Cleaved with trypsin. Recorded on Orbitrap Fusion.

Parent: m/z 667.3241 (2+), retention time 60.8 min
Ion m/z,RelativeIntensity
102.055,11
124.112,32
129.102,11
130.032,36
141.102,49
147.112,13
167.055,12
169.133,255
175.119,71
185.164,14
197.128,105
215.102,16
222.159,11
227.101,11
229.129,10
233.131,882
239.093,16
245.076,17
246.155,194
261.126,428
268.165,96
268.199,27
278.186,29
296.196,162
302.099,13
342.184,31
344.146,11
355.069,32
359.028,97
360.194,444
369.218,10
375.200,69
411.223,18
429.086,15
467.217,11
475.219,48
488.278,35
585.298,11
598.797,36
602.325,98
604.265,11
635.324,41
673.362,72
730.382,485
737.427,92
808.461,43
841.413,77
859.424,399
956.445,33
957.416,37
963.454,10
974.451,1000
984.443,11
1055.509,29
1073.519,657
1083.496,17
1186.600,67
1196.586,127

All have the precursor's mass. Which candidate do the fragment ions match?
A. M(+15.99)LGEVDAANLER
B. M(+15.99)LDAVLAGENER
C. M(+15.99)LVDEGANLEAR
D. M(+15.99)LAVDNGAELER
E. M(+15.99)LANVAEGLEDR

The answer is M(+15.99)LVDEGANLEAR, option C. b and y ions matched to peaks: 6 for A, 6 for B, 15 for C, 4 for D and 4 for E.

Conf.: confident
Explained peaks: y9 (974.451), a2 (233.131), y10 (1073.519), y7 (730.382), b3 (360.194), b2 (261.126), y8 (859.424), y2 (246.155), b3-CH4SO (296.196), b2-CH4SO (197.128), y5 (602.325), y8-H2O (841.413), y6 (673.362), y1 (175.119), y3 (375.200), y11 (1186.600), b4 (475.219), p-CH4SO^2 (635.324), y9-NH3 (957.416), y4 (488.278), y9-H2O (956.445), b3-H2O (342.184), y10-H2O (1055.509), b4-CH4SO (411.223), int. DE (245.076), int. VD (215.102), int. DEG (302.099), imm(E) (102.055), b5 (604.265), y5-NH3 (585.298), int. VDE (344.146), y2-NH3 (229.129)